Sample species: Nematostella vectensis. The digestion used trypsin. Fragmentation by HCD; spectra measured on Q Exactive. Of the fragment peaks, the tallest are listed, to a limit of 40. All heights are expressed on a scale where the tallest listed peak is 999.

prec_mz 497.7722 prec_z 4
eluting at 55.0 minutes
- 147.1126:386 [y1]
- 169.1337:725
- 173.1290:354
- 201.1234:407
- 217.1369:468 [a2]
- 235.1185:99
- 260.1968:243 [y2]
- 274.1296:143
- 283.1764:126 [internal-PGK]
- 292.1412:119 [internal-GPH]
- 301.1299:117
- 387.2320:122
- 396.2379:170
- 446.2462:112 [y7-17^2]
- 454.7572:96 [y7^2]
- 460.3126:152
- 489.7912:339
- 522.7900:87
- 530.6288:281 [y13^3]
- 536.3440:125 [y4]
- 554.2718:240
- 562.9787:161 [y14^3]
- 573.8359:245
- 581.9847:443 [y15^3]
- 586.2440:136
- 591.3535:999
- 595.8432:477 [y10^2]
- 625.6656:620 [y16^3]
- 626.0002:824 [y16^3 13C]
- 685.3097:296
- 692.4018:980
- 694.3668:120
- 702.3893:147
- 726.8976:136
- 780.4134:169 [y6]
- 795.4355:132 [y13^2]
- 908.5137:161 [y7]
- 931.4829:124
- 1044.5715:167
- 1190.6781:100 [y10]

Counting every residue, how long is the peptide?
17 residues long.

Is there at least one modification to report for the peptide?
No reportable modification.

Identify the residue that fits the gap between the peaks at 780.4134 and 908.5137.
The gap comes to 128.1003. The residue that fits is lysine (K), residue mass 128.0950.

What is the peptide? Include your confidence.
IMGPHYVPGKKEDLYLK
Estimated confidence: very strong

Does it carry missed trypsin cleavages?
Yes: after K10 and K11 (2 in all).

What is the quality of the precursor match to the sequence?
The deviation from the calculated m/z of 497.7723 is -0.2 ppm.

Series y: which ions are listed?
y1, y2, y4, y6, y7, y10, y13, y14, y15 and y16.

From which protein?
Tr-type G domain-containing protein (NEMVEDRAFT_v1g162182, A7RSB9), residues 401 to 417.